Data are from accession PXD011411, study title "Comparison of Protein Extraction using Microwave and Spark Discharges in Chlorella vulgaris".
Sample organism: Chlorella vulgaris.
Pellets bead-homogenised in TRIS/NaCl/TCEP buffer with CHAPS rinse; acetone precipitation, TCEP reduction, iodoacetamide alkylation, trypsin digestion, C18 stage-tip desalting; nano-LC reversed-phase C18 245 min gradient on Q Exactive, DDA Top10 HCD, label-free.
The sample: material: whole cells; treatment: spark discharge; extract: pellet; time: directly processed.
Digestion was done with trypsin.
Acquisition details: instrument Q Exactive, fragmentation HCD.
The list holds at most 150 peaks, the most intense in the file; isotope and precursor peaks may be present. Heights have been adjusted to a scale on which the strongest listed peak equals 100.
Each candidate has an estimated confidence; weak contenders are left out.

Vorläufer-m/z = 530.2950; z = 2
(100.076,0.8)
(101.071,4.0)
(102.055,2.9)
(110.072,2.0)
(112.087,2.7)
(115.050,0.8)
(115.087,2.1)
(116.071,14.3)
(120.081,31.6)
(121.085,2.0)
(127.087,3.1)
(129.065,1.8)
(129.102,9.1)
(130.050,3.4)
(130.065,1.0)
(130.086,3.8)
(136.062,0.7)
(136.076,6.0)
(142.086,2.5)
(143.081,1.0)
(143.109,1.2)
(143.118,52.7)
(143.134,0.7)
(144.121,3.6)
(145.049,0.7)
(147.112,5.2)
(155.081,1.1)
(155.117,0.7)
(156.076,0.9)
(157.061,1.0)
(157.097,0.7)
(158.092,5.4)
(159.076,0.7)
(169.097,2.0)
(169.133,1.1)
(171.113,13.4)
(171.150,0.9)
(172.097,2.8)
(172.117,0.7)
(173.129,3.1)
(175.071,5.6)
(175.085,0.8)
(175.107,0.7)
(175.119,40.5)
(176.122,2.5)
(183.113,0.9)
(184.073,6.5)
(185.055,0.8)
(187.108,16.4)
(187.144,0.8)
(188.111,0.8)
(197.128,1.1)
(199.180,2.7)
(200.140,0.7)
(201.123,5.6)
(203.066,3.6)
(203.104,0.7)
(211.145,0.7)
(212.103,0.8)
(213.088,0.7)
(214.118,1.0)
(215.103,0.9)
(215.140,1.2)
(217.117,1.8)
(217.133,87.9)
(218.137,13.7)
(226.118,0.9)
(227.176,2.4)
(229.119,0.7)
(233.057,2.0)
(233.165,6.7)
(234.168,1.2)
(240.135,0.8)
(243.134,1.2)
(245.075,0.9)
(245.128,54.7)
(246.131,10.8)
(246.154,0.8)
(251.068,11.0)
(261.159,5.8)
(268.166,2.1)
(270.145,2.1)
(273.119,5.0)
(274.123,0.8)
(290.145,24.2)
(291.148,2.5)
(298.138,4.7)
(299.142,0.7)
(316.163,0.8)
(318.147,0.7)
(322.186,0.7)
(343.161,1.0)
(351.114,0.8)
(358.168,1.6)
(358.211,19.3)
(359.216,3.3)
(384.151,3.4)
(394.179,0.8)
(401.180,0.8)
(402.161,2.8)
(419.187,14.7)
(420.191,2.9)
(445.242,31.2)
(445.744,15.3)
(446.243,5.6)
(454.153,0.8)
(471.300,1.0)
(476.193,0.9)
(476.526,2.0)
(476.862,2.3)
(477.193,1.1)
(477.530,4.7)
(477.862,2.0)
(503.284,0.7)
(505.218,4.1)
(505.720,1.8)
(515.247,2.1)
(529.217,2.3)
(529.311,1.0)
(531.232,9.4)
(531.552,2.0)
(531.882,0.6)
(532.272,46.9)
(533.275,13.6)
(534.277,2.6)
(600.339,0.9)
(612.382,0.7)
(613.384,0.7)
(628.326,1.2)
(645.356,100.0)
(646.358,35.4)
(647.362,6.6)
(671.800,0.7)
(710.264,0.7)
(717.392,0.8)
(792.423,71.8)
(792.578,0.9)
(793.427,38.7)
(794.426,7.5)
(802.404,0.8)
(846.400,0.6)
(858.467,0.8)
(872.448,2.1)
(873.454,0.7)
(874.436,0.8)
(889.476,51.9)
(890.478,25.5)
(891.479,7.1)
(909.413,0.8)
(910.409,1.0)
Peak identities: 102.055 imm. E; 112.087 imm. R-NH3; 120.081 imm. F; 121.085 imm. F 13C; 143.118 a2; 144.121 a2 13C; 158.092 y1-NH3; 169.133 int VP-CO; 171.113 b2; 172.117 b2 13C; 175.119 y1; 176.122 y1 13C; 197.128 int VP; 199.180 int LL-CO; 215.140 int LE-CO; 217.133 int PF-CO; 218.137 int PF-CO 13C; 227.176 int LL; 233.165 int FL-CO; 234.168 int FL-CO 13C; 243.134 int LE; 245.075 int ED; 245.128 int PF; 246.131 int PF 13C; 261.159 int FL; 268.166 b3; 273.119 y2-NH3; 274.123 y2-NH3 13C; 290.145 y2; 291.148 y2 13C; 358.211 int PFL; 359.216 int PFL 13C; 401.180 y3-H2O; 402.161 y3-NH3; 419.187 y3; 420.191 y3 13C; 445.242 y7^2; 445.744 y7^2 13C; 446.243 y7^2 13C2; 503.284 int FLLE; 515.247 y4-NH3; 532.272 y4; 533.275 y4 13C; 534.277 y4 13C2; 600.339 int PFLLE; 628.326 y5-NH3; 645.356 y5; 646.358 y5 13C; 647.362 y5 13C2; 792.423 y6; 793.427 y6 13C; 794.426 y6 13C2; 872.448 y7-NH3; 873.454 y7-NH3 13C; 889.476 y7; 890.478 y7 13C; 891.479 y7 13C2
Hits:
1. AVPFLLEDR: very strong
Chemical formula: C49H78N12O14
Calculated mass: 1058.5760 Da
Explained intensity: 81%
Bonds covered: 7 of 8
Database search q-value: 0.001
Organism: Chlorella vulgaris